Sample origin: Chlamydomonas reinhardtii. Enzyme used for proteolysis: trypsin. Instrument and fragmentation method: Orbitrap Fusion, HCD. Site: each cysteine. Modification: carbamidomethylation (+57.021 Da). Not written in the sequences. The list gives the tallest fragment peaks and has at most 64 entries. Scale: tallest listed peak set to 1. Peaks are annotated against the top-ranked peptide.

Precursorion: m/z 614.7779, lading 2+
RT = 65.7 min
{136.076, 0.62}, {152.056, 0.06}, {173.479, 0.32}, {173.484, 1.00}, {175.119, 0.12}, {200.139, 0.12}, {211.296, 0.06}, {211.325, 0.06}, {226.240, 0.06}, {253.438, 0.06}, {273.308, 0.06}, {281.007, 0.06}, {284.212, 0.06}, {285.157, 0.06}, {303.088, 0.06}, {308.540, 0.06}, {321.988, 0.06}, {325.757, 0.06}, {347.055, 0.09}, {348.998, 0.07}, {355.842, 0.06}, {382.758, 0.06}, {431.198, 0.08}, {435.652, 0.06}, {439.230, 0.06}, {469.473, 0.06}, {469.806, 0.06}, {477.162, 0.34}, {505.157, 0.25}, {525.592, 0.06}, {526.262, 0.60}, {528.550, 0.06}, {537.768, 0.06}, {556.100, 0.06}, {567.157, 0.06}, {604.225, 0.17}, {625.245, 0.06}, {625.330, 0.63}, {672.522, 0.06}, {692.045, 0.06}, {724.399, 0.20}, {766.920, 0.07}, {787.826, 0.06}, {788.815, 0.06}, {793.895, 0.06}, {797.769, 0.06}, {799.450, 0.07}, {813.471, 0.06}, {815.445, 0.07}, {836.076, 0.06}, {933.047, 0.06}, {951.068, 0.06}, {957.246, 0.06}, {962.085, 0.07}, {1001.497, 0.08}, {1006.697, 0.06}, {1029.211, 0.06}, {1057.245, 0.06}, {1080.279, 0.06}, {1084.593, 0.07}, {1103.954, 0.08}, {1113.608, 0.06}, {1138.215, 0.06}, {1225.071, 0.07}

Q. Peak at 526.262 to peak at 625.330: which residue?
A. gap=99.068; residue=valine (V); residue mass=99.068

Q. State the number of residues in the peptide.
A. It has 10 residues.

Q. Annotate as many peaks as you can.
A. 175.12 = y1, 439.23 = y3, 526.26 = y4, 625.33 = y5, 724.40 = y6, 505.16 = b4, 604.23 = b5, 477.16 = a4, 136.08 = Imm-Y

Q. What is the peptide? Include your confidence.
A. [Gln->pyro-Glu]-QDDYVVSTYR
Reliability: 99%
Next best: none in contention

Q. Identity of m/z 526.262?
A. The identity of the m/z 526.262 peak is y4: the last 4 residues (STYR), charge 1+.

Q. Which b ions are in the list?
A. b4 and b5.